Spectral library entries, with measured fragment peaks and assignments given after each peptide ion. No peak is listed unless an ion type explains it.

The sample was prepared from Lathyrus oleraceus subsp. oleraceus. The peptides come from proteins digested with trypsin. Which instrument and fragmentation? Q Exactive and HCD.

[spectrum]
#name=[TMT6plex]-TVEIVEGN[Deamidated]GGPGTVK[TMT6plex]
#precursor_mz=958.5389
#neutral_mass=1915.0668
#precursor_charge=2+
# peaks
	mz:155.081; h:2; annotation:int. GP
	mz:201.123; h:2; annotation:int. TV
	mz:229.118; h:6; annotation:int. VE
	mz:230.170; h:76; annotation:cleaved tag
	mz:238.118; h:4; annotation:int. PGT-H2O
	mz:256.129; h:3; annotation:int. PGT
	mz:303.223; h:17; annotation:a1
	mz:331.218; h:50; annotation:b1
	mz:342.202; h:3; annotation:int. VEI
	mz:358.264; h:3; annotation:y1-H2O
	mz:376.275; h:47; annotation:y1
	mz:402.291; h:12; annotation:a2
	mz:412.276; h:6; annotation:b2-H2O
	mz:430.286; h:26; annotation:b2
	mz:475.344; h:18; annotation:y2
	mz:531.334; h:19; annotation:a3
	mz:541.317; h:3; annotation:b3-H2O
	mz:559.329; h:100; annotation:b3
	mz:576.392; h:6; annotation:y3
	mz:633.414; h:2; annotation:y4
	mz:644.418; h:10; annotation:a4
	mz:672.413; h:38; annotation:b4
	mz:712.458; h:2; annotation:y5-H2O
	mz:730.466; h:15; annotation:y5
	mz:743.488; h:3; annotation:a5
	mz:771.481; h:17; annotation:b5
	mz:787.487; h:9; annotation:y6
	mz:826.495; h:4; annotation:y7-H2O
	mz:844.509; h:43; annotation:y7
	mz:900.524; h:9; annotation:b6
	mz:1016.560; h:7; annotation:y9
	mz:1072.577; h:9; annotation:b8
	mz:1145.602; h:4; annotation:y10
	mz:1244.673; h:2; annotation:y11
	mz:1245.670; h:2; annotation:y11 isotope
Reliability: 99%

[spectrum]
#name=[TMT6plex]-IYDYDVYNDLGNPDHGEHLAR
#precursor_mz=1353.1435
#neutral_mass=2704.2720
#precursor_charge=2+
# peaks
	mz:110.072; h:11; annotation:immonium H
	mz:136.076; h:6; annotation:immonium Y
	mz:175.119; h:12; annotation:y1
	mz:230.170; h:100; annotation:cleaved tag
	mz:246.156; h:4; annotation:y2
	mz:251.150; h:10; annotation:int. HL
	mz:267.109; h:5; annotation:int. EH
	mz:306.120; h:7; annotation:int. HGE-H2O
	mz:315.259; h:36; annotation:a1
	mz:324.129; h:12; annotation:int. HGE
	mz:343.254; h:40; annotation:b1
	mz:359.239; h:3; annotation:y3
	mz:393.141; h:5; annotation:int. YND
	mz:394.124; h:4; annotation:int. DYD
	mz:461.190; h:5; annotation:int. HGEH
	mz:478.323; h:4; annotation:a2
	mz:496.299; h:19; annotation:y4
	mz:506.320; h:11; annotation:b2
	mz:536.210; h:3; annotation:int. PDHGE
	mz:621.344; h:48; annotation:b3
	mz:673.270; h:7; annotation:int. PDHGEH
	mz:682.366; h:5; annotation:y6
	mz:784.404; h:6; annotation:b4
	mz:801.415; h:3; annotation:y7-H2O
	mz:819.421; h:49; annotation:y7
	mz:899.435; h:47; annotation:b5
	mz:970.505; h:3; annotation:a6
	mz:998.497; h:4; annotation:b6
	mz:1031.502; h:6; annotation:y9
	mz:1161.557; h:3; annotation:b7
	mz:1390.634; h:4; annotation:b9
Reliability: 99%